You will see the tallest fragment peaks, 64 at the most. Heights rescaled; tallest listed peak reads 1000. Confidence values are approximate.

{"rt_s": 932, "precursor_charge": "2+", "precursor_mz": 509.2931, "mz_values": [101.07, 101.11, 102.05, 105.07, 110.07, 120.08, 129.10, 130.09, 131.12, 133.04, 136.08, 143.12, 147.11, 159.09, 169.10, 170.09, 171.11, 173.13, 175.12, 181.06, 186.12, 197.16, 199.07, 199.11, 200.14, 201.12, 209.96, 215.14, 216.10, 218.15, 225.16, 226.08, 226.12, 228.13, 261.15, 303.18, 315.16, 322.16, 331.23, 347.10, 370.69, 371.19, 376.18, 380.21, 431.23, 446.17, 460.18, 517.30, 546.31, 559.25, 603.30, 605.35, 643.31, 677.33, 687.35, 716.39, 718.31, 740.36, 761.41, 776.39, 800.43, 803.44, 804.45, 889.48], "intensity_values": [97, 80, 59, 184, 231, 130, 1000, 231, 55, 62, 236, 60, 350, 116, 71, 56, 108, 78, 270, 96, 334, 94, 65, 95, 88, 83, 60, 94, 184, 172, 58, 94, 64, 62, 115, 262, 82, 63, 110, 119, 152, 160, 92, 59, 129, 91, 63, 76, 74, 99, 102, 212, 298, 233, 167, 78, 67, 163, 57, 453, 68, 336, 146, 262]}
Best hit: KLVC[Carbamidomethyl]ADIAK
Confidence: 0.99
Modifications: carbamidomethylation on C4
Intensity explained: 40%
Backbone bonds with an ion: 7 of 8
Neutral mass: 1016.572 Da
Annotated peaks:
147.11: y1
218.15: y2
331.23: y3
517.30: y5
677.33: y6
776.39: y7
889.48: y8
687.35: b6
800.43: b7
129.10: y1-H2O
130.09: y1-NH3
200.14: y2-H2O
201.12: y2-NH3
225.16: b2-NH3
101.11: a1
347.10: int C[Carbamidomethyl]AD
446.17: int VC[Carbamidomethyl]AD
460.18: int C[Carbamidomethyl]ADI
133.04: imm C(cam)

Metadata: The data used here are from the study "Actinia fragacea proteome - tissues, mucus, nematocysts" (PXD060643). Material from Actinia fragacea was analysed. Proteome survey of the sea anemone Actinia fragacea, comparing the venomous nematocyst extract with four tissues (acrorhagi, tentacles, mesenteric filaments, column) and mucus secretion. Nematocysts were isolated from pooled tentacles of specimen batches, and tissues and mucus were dissected from three specimens, to catalogue toxins, antimicrobial peptides and other bioactive proteins. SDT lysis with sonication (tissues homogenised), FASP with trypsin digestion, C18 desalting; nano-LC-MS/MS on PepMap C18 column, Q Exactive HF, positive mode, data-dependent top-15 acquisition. The sample: extract: SDT buffer protein extract, trypsin digest. Proteolysis was carried out with trypsin. Spectrometer: Q Exactive HF.